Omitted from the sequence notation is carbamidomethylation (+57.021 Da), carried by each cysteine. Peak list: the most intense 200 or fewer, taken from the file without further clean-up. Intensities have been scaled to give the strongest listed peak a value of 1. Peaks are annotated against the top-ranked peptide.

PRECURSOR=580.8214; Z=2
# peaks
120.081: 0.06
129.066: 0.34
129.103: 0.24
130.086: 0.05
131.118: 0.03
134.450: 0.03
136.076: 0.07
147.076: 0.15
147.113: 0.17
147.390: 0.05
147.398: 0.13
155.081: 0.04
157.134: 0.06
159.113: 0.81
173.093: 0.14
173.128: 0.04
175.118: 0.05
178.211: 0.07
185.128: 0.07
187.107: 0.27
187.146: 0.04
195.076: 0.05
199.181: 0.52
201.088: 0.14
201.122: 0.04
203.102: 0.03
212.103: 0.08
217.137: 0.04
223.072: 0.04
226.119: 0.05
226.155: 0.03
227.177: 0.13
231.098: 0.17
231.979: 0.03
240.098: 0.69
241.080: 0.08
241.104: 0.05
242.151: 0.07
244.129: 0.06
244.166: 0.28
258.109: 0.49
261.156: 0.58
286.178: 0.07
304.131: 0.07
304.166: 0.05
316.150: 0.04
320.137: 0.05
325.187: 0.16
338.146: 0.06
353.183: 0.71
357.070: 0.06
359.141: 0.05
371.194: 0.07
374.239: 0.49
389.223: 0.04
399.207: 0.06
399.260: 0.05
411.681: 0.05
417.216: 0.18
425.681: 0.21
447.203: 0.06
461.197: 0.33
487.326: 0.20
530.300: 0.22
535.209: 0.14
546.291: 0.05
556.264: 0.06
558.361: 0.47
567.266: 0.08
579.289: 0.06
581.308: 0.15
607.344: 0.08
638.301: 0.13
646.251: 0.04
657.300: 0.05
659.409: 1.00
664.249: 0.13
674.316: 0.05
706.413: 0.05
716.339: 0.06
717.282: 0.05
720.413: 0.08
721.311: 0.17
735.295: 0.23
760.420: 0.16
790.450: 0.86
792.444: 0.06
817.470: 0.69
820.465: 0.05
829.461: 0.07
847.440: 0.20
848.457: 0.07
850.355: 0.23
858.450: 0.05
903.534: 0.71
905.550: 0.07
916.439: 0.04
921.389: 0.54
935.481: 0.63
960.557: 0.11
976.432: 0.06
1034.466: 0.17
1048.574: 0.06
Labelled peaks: y1 (147.113); y2 (261.156); y3 (374.239); y4 (487.326); y5 (558.361); y6 (659.409); y7 (790.450); y8 (903.534); b2 (258.109); b3 (371.194); b6 (674.316); y1-H2O (129.103); y1-NH3 (130.086); y2-NH3 (244.129); b2-H2O (240.098); b2-NH3 (241.080); b3-H2O (353.183); internal-TAI (286.178); internal-MTA (304.131); internal-TAII (399.260); internal-LMTA (417.216); b2-H2O iso1 (241.104)
Rank 1: EQLMTAIINK (near certain)
PTMs: none; Theoretical neutral mass: 1159.6271 Da; Precursor mass error: +1.0 ppm; Bond coverage: 8 of 9; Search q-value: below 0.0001; Protein: RNA polymerase I-specific transcription initiation factor RRN3 isoform X1 (LOC113491782, A0A7E5V905); Organism: Trichoplusia ni; Residues whose order the peaks leave open: E1-Q2

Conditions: The study's record names Spodoptera frugiperda and Trichoplusia ni. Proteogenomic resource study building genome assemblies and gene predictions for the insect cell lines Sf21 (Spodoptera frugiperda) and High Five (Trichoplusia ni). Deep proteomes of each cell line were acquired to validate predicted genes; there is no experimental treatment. Sample details: strain: High Five; material: cells; extract: tryptic peptides, high pH reversed-phase prefractionated; method: MaxQuant Andromeda peak list, HCD FTMS. Enzyme: trypsin. Fragment peaks have been charge-reduced to 1+ wherever their charge could be determined.